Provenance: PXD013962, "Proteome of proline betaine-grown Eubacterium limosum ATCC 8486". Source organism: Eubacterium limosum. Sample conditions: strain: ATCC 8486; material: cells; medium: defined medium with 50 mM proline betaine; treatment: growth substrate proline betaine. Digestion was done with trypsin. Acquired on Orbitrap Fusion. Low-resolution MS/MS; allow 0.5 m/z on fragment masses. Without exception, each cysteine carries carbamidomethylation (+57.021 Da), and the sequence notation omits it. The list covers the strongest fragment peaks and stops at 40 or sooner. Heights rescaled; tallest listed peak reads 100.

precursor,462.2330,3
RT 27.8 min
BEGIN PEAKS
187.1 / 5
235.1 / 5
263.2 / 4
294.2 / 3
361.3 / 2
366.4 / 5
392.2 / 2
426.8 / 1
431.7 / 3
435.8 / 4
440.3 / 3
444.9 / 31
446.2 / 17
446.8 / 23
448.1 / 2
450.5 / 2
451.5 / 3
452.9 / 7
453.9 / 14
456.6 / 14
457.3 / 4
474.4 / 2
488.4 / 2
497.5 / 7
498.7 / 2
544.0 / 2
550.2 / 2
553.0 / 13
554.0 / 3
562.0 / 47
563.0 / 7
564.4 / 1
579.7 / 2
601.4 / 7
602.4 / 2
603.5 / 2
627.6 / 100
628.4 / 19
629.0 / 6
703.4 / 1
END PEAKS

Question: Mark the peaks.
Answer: 366.4 [y6++] | 497.5 [y8++] | 562.0 [y9++] | 627.6 [y10++] | 263.2 [b2] | 457.3 [y4-NH3] | 553.0 [y9-H2O++] | 235.1 [a2]

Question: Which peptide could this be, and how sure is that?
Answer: MMEFDKELLTK
Confidence: firm, 99%